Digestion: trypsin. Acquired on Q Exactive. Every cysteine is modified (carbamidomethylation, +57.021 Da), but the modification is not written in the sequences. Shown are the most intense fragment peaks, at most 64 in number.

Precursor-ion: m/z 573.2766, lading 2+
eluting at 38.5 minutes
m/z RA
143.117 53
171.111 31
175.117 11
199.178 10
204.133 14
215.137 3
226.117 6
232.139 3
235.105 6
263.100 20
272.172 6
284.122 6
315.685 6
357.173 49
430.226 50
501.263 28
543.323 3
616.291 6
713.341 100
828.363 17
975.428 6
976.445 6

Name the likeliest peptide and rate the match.
GLFDPDAPEGK (99%)

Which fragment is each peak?
204.133  y2 +GK
430.226  y4 +PE
501.263  y5 +A
616.291  y6 +D
713.341  y7 +P
357.173  y7++
828.363  y8 +D
975.428  y9 +F
171.111  b2 +GL
143.117  a2
235.105  int. FD-CO
263.100  int. FD
284.122  int. PDA

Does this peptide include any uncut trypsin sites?
None were missed.

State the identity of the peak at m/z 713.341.
m/z 713.341 corresponds to y7, i.e. the last 7 residues (PDAPEGK), charge 1+.

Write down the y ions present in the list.
y2, y4, y5, y6, y7, y8 and y9.